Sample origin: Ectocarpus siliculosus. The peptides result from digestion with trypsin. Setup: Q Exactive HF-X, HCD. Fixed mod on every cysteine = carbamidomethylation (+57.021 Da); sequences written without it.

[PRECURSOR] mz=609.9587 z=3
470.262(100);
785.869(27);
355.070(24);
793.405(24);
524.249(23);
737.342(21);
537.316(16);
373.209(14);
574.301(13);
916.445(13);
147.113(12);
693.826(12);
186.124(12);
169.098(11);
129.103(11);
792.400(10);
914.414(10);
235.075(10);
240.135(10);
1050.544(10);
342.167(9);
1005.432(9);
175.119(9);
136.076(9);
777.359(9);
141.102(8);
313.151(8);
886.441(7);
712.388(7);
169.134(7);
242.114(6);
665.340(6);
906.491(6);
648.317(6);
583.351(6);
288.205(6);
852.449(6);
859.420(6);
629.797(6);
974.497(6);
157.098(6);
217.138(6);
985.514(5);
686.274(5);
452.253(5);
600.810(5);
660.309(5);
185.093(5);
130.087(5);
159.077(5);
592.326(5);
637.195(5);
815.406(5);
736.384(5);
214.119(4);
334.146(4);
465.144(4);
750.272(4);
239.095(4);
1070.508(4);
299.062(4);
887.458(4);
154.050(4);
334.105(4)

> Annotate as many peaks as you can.
y1	175.12
y2	288.21
y5	648.32
y6	777.36
y7	914.41
y9	1070.51
y11++	629.80
y13++	693.83
y14++	737.34
y15++	785.87
y15+++	524.25
b2	159.08
b3-H2O	240.14
int PSG	242.11
int PSGA	313.15

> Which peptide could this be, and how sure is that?
ASVPSGASTGVHEACELR
Est. probability: 99%